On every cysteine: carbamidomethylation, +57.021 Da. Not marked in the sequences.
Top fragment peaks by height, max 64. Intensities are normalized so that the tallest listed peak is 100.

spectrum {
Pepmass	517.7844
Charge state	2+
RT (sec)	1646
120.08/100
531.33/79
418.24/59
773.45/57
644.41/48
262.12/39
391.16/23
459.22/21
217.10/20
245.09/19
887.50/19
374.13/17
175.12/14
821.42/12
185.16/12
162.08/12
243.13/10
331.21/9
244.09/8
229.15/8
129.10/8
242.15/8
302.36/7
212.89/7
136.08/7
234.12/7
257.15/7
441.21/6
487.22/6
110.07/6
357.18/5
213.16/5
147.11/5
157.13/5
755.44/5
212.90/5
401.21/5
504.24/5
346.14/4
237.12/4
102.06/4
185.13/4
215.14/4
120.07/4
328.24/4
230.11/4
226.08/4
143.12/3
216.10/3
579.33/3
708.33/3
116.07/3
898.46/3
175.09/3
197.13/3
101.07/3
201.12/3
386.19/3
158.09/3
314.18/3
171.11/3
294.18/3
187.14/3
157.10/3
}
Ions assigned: 175.12 -> y1+ +R, 331.21 -> y3+ +GV, 418.24 -> y4+ +S, 531.33 -> y5+ +I, 644.41 -> y6+ +L, 773.45 -> y7+ +E, 887.50 -> y8+ +N, 262.12 -> b2+ +FN, 391.16 -> b3+ +E, 504.24 -> b4+ +L, 158.09 -> y1-NH3+, 314.18 -> y3-NH3+, 401.21 -> y4-NH3+, 755.44 -> y7-H2O+, 245.09 -> b2-NH3+, 374.13 -> b3-NH3+, 487.22 -> b4-NH3+, 234.12 -> a2+, 129.10 -> int GV-CO, 157.10 -> int GV, 201.12 -> int IS, 215.14 -> int EL-CO, 216.10 -> int NE-CO, 226.08 -> int NE-H2O, 243.13 -> int EL, 244.09 -> int NE, 357.18 -> int NEL, 102.06 -> Imm-E, 120.08 -> Imm-F
Call: FNELISGVR (prob. 99%)
Mods: none; Molecular formula: C46H75N13O14; Monoisotopic mass: 1033.5556 Da; Matched intensity: 73%; Bonds covered: 7 of 8; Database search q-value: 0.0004

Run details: The sample derives from Legionella pneumophila. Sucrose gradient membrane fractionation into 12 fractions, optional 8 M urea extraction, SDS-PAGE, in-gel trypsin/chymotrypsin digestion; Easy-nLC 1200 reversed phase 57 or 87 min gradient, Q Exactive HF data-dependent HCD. The proteins were cleaved with trypsin. Method used for fragmentation: HCD.